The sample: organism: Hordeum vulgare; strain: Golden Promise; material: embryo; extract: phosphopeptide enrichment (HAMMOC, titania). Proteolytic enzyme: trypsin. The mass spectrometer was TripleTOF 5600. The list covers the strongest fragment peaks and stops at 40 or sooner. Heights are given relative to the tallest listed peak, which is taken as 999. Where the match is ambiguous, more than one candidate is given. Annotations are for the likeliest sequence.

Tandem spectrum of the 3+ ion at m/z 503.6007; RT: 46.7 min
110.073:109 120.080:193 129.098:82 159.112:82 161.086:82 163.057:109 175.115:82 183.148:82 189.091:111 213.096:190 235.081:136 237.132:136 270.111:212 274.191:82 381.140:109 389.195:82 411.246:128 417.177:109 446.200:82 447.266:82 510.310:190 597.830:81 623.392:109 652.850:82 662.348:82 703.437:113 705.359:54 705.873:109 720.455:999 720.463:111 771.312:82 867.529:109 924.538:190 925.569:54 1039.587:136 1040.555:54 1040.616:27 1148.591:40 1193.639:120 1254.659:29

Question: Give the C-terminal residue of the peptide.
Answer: R = arginine.

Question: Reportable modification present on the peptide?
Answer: No.

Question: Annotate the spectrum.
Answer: 110.073: imm H; 120.080: imm F; 159.112: a2; 175.115: y1; 237.132: int VH; 274.191: y2; 411.246: y3; 417.177: int PDGF; 510.310: y4; 623.392: y5; 652.850: y12-H2O++; 703.437: y6-NH3; 705.359: y13++; 720.455: y6; 867.529: y7; 924.538: y8; 1039.587: y9; 1193.639: y11

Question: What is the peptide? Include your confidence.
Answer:
#1 VSEGPDGFPLVHVR - confident

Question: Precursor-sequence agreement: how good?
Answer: The theoretical value, m/z 503.6001, yields a relative error of +1.3 ppm.